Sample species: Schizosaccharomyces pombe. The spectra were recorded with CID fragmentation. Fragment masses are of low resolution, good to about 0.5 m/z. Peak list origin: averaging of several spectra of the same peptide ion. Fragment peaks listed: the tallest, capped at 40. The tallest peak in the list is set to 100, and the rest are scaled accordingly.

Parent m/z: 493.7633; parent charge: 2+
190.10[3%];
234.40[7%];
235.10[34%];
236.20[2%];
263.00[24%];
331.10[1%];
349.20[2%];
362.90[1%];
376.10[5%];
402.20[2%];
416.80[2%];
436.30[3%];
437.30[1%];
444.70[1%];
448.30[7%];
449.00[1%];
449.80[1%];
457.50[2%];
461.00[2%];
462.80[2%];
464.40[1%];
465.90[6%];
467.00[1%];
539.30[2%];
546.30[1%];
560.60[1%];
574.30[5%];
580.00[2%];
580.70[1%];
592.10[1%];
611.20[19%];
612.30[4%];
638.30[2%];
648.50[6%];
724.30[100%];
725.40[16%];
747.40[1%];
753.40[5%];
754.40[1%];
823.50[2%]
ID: YVLYVDSK, 99%
Molecular formula: C47H71N9O14
Explained intensity: 80%
From protein: Uncharacterized protein C962.01 (SPCC962.01, O14065)
Marked peaks: y2 at 234.40 | a2 at 235.10 | b2 at 263.00 | b3 at 376.10 | y4 at 448.30 | b4 at 539.30 | y5 at 611.20 | y5 isotope at 612.30 | y6 at 724.30 | y6 isotope at 725.40 | b6 at 753.40 | b6 isotope at 754.40